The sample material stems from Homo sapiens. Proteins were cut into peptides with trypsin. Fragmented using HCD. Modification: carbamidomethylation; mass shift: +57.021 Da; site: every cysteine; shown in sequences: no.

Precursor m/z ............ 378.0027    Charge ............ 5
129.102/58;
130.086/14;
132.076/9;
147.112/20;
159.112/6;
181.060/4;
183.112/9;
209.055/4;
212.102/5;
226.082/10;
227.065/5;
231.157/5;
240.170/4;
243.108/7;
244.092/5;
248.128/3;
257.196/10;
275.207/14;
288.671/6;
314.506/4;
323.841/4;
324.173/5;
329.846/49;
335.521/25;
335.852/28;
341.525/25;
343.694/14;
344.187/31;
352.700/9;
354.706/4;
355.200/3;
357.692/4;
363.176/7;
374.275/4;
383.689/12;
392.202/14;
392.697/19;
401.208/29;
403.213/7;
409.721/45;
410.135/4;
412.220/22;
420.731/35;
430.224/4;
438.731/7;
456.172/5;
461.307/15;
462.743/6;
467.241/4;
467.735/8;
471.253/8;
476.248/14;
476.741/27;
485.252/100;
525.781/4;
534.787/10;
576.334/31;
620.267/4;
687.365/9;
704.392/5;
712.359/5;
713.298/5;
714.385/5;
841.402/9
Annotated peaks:
| m/z | ion |
|---|---|
| 129.102 | b(2)++ |
| 130.086 | y(1)-NH3 |
| 147.112 | y(1) |
| 212.102 | int. PN |
| 226.082 | int. NE-H2O |
| 231.157 | y(4)++ |
| 240.170 | b(2)-NH3 |
| 243.108 | int. NQ |
| 244.092 | int. NE |
| 257.196 | b(2) |
| 275.207 | y(2) |
| 288.671 | y(5)++ |
| 343.694 | y(6)-H2O++ |
| 344.187 | y(6)-NH3++ |
| 352.700 | y(6)++ |
| 354.706 | b(6)-NH3++ |
| 374.275 | y(3) |
| 401.208 | y(7)-NH3++ |
| 409.721 | y(7)++ |
| 412.220 | b(7)-NH3++ |
| 420.731 | b(7)++ |
| 456.172 | int. PNED |
| 461.307 | y(4) |
| 476.248 | b(8)-H2O++ |
| 476.741 | b(8)-NH3++ |
| 485.252 | b(8)++ |
| 525.781 | b(9)-H2O++ |
| 534.787 | b(9)++ |
| 576.334 | y(5) |
| 687.365 | y(6)-NH3 |
| 704.392 | y(6) |
Rank 1: KKKPNEDEVNQDSVKK [99%]
Formula: C79H136N24O29
Calculated mass: 1884.9905 Da
Error: -7.1 ppm
Share of listed intensity explained: 64%
Cleavages seen: 10 of 15
Organism: Homo sapiens
Neutral mass: 1884.977 Da
Residues whose order the peaks leave open: K3-D7